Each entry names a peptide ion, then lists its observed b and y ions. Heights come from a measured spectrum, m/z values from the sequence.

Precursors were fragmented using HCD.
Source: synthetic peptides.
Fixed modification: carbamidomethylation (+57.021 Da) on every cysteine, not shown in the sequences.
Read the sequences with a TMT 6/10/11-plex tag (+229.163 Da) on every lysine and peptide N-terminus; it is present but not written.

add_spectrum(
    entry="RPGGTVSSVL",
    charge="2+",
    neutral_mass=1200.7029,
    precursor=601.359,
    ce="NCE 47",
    msms=[(132.10,39,"y1+"),(231.17,26,"y2+"),(349.71,74,"b5++"),(386.27,79,"b1+"),(399.25,41,"b6++"),(442.76,100,"b7++"),(486.28,36,"b8++"),(535.81,3,"b9++"),(540.35,3,"b3+"),(597.37,9,"b4+"),(698.41,30,"b5+"),(797.48,14,"b6+"),(816.45,5,"y9+"),(884.52,21,"b7+"),(971.55,18,"b8+")]
)

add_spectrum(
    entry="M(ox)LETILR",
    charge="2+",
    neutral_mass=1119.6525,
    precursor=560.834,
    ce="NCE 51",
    msms=[(175.12,100,"y1+"),(288.20,10,"y2+"),(377.21,7,"b1+"),(401.29,16,"y3+"),(490.29,4,"b2+"),(502.33,14,"y4+"),(619.33,4,"b3+"),(631.38,8,"y5+"),(744.46,8,"y6+")]
)

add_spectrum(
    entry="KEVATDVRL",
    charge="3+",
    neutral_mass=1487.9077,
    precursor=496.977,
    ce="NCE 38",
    msms=[(294.22,2,"b1++"),(358.74,11,"b2++"),(387.27,52,"y3+"),(408.27,5,"b3++"),(443.79,6,"b4++"),(494.32,4,"b5++"),(551.83,100,"b6++"),(601.36,3,"b7++"),(674.38,2,"y6+"),(773.45,1,"y7+"),(902.49,1,"y8+")]
)

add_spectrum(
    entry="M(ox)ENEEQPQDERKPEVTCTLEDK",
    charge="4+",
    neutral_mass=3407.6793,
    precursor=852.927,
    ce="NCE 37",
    msms=[(376.28,98,"y1+"),(377.21,4,"b1+"),(491.30,49,"y2+"),(506.25,4,"b2+"),(620.35,65,"y3+"),(645.36,20,"y12+++"),(663.66,2,"b12+++"),(688.38,100,"y13+++"),(726.72,4,"y14+++"),(733.43,37,"y4+"),(739.03,12,"b14+++"),(749.33,10,"b4+"),(769.41,2,"y15+++"),(772.05,2,"b15+++"),(801.76,22,"y16+++"),(805.73,2,"b16+++"),(834.48,29,"y5+"),(844.44,29,"y17+++"),(859.08,2,"b17+++"),(878.38,14,"b5+"),(887.46,8,"y18+++"),(889.49,10,"y11++"),(892.76,4,"b18+++"),(930.47,4,"y19+++"),(967.54,6,"y12++"),(968.49,10,"y20+++"),(973.47,4,"b20+++"),(994.51,18,"y6+"),(1006.43,12,"b6+"),(1011.50,14,"y21+++"),(1011.81,16,"b21+++"),(1032.06,14,"y13++"),(1043.52,4,"b13++"),(1089.58,4,"y14++"),(1095.56,18,"y7+"),(1153.61,2,"y15++"),(1194.62,14,"y8+"),(1202.13,22,"y16++"),(1330.68,2,"y18++"),(1346.57,6,"b9+"),(1420.72,12,"y10+"),(1516.75,8,"y21++"),(1517.21,8,"b21++")]
)